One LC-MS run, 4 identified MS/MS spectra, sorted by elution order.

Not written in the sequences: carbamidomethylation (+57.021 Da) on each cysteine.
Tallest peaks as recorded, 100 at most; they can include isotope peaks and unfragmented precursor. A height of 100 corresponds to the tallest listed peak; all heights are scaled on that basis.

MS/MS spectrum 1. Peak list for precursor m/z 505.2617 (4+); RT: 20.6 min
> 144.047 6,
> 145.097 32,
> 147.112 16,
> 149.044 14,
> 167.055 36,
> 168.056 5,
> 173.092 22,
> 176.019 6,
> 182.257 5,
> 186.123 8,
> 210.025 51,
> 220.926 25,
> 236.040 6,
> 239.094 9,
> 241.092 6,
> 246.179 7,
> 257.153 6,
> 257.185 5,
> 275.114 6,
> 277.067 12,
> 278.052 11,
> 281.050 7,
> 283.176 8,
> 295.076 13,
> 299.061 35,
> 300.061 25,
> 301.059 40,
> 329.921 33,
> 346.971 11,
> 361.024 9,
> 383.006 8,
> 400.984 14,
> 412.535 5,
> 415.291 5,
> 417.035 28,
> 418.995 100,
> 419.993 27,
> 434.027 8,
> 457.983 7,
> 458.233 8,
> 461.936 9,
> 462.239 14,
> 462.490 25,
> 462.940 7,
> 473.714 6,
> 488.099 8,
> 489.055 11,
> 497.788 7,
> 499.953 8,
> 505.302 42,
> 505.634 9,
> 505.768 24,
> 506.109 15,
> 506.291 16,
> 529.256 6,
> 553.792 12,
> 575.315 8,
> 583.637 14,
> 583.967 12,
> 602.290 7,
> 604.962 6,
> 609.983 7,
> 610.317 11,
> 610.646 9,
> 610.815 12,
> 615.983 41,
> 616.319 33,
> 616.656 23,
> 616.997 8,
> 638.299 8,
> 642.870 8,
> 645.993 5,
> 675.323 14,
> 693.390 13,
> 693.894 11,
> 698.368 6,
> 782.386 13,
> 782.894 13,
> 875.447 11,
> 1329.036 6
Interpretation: ATPGKGSQANSGSATKNTNVK (confidence 0.90)
Modifications: none | Mass error: -0.6 ppm | From protein: Meiosis regulator and mRNA stability factor 1 (MARF1, Q9Y4F3) | Residues: 628-648
Fragment matches: 147.112 y1 | 246.179 y2 | 575.315 y5 | 553.792 y11^2 | 610.815 y12^2 | 782.386 y16^2 | 583.637 y18^3 | 615.983 y19^3 | 462.239 y19^4 | 173.092 b2 | 145.097 a2 | 462.490 y19^4 M+1 | 583.967 y18^3 M+1 | 616.319 y19^3 M+1 | 616.656 y19^3 M+2 | 782.894 y16^2 M+1

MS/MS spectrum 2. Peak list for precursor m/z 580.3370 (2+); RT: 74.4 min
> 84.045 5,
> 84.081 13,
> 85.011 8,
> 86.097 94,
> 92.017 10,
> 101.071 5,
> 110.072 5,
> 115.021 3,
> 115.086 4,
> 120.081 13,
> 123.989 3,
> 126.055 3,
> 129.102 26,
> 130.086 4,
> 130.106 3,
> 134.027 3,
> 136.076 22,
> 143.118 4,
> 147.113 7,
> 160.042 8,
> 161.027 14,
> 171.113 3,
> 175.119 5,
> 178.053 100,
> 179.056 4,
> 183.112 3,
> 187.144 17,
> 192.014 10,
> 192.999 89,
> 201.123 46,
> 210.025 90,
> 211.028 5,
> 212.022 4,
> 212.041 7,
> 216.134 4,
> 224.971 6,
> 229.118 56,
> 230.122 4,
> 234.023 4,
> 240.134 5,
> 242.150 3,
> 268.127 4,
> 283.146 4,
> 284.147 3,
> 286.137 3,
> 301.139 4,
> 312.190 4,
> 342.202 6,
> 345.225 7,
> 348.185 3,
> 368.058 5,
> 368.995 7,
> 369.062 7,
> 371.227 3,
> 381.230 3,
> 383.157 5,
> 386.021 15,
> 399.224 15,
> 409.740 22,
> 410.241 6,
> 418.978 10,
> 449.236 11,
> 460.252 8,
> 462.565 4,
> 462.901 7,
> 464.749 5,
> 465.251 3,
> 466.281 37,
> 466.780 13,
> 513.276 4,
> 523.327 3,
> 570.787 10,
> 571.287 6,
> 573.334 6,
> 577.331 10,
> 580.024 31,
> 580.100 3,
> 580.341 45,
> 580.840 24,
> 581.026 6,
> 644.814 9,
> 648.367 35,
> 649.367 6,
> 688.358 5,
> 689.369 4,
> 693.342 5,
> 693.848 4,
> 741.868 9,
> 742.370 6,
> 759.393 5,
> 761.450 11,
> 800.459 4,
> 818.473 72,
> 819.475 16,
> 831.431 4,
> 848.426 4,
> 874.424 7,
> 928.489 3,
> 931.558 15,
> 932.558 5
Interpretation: DLIGIAKTGSGK (confidence 0.99)
Modifications: none | Mass error: -1.2 ppm
Fragment matches: 147.113 y1 | 348.185 y4 | 449.236 y5 | 577.331 y6 | 648.367 y7 | 761.450 y8 | 381.230 y8^2 | 818.473 y9 | 409.740 y9^2 | 931.558 y10 | 466.281 y10^2 | 229.118 b2 | 342.202 b3 | 399.224 b4 | 129.102 y1-H2O | 130.086 y1-NH3 | 800.459 y9-H2O | 201.123 a2 | 371.227 a4 | 580.341 prec^2 | 242.150 internal GIA | 84.081 immonium K-NH3 | 86.097 immonium L/I | 130.106 y1-H2O M+1 | 230.122 b2 M+1 | 410.241 y9^2 M+1 | 466.780 y10^2 M+1 | 580.840 prec^2 M+1 | 649.367 y7 M+1 | 819.475 y9 M+1 | 932.558 y10 M+1

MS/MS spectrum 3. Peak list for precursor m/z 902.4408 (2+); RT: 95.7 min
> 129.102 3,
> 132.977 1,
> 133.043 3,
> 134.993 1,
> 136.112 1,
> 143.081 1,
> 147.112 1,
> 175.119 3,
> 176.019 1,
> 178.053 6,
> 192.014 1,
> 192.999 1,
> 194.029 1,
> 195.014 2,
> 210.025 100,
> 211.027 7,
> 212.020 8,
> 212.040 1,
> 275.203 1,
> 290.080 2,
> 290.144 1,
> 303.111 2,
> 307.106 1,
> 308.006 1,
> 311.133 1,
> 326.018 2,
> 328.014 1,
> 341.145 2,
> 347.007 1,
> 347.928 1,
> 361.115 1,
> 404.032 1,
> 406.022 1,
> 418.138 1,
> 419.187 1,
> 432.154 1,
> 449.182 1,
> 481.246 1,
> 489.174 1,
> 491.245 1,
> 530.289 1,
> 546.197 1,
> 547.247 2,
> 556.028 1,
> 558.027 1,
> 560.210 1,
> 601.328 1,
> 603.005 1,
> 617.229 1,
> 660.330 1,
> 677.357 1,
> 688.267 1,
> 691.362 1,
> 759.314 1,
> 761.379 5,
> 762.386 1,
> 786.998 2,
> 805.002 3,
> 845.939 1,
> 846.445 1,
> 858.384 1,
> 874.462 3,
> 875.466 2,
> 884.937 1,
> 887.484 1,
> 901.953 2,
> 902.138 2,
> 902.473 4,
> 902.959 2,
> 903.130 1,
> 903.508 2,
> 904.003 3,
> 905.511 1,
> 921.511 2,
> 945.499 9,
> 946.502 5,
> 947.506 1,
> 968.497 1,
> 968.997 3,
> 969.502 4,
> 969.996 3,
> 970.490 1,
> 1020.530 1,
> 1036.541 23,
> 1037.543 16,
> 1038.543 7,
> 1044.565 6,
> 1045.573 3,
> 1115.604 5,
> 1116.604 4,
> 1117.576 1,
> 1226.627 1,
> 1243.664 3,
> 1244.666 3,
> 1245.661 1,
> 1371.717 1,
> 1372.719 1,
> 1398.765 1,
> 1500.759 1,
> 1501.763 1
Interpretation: AACEQQAVALTLQEDR selected as M+1 (confidence 0.90)
Modifications: only the fixed ones
Fragment matches: 175.119 y1 | 290.144 y2 | 419.187 y3 | 547.247 y4 | 660.330 y5 | 761.379 y6 | 874.462 y7 | 945.499 y8 | 1044.565 y9 | 1115.604 y10 | 1243.664 y11 | 1371.717 y12 | 1500.759 y13 | 143.081 b2 | 303.111 b3 | 432.154 b4 | 560.210 b5 | 688.267 b6 | 759.314 b7 | 858.384 b8 | 1226.627 y11-NH3 | 677.357 y12-H2O^2 | 361.115 internal ACE | 418.138 internal CEQ | 489.174 internal ACEQ | 546.197 internal CEQQ | 133.043 immonium C(cam) | 762.386 y6 M+1 | 875.466 y7 M+1 | 946.502 y8 M+1 | 947.506 y8 M+2 | 1045.573 y9 M+1 | 1116.604 y10 M+1 | 1244.666 y11 M+1 | 1245.661 y11 M+2 | 1372.719 y12 M+1 | 1501.763 y13 M+1

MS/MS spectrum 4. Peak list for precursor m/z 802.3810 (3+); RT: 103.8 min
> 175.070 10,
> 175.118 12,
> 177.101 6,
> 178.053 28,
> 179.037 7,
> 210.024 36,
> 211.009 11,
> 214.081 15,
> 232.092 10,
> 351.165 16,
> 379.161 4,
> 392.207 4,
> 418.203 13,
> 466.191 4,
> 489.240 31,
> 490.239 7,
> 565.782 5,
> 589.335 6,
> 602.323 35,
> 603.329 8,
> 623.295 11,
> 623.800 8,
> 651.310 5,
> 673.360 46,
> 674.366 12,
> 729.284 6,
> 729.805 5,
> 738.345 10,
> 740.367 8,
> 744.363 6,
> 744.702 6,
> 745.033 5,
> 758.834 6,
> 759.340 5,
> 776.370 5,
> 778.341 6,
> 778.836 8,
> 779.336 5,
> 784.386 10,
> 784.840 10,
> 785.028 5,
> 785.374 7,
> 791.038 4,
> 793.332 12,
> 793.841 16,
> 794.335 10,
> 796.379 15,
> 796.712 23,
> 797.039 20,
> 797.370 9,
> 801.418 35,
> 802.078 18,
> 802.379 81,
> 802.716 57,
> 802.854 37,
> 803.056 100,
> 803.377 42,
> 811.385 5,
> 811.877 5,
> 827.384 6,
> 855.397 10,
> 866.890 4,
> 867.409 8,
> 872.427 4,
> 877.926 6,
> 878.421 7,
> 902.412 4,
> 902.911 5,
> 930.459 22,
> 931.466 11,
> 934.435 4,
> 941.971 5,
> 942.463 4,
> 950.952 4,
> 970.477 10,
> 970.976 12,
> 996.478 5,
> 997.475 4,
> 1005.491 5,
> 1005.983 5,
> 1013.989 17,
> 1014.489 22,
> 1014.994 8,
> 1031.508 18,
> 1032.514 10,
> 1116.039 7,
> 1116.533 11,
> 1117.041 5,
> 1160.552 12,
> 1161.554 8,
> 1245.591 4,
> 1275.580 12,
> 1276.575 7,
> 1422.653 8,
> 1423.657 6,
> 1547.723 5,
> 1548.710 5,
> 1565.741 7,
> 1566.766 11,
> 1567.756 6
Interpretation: SSGFSGKGFKFDETEQALANER (confidence 0.99)
Modifications: none | Mass error: -3.5 ppm
Fragment matches: 175.118 y1 | 418.203 y3 | 489.240 y4 | 602.323 y5 | 673.360 y6 | 930.459 y8 | 1031.508 y9 | 1160.552 y10 | 1275.580 y11 | 1422.653 y12 | 877.926 y15^2 | 941.971 y16^2 | 970.477 y17^2 | 1013.989 y18^2 | 1116.039 y20^2 | 744.363 y20^3 | 175.070 b2 | 232.092 b3 | 379.161 b4 | 466.191 b5 | 651.310 b7 | 855.397 b9 | 565.782 b11^2 | 1245.591 b12 | 623.295 b12^2 | 738.345 b14^2 | 866.890 b16^2 | 902.412 b17^2 | 784.386 y7-NH3 | 392.207 y7-H2O^2 | 214.081 b3-H2O | 351.165 a4 | 796.379 prec-H2O^3 | 802.379 prec^3 | 490.239 y4 M+1 | 603.329 y5 M+1 | 623.800 b12^2 M+1 | 674.366 y6 M+1 | 744.702 y20^3 M+1 | 745.033 y20^3 M+2 | 796.712 prec-H2O^3 M+1 | 797.039 prec-H2O^3 M+2 | 797.370 prec-H2O^3 M+3 | 802.716 prec^3 M+1 | 803.056 prec^3 M+2 | 878.421 y15^2 M+1 | 902.911 b17^2 M+1 | 931.466 y8 M+1 | 970.976 y17^2 M+1 | 1014.489 y18^2 M+1 | 1014.994 y18^2 M+2 | 1032.514 y9 M+1 | 1116.533 y20^2 M+1 | 1117.041 y20^2 M+2 | 1161.554 y10 M+1 | 1276.575 y11 M+1 | 1423.657 y12 M+1

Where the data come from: Species listed for the study: Homo sapiens and Mus musculus. Digested with trypsin. Instrument | Q Exactive.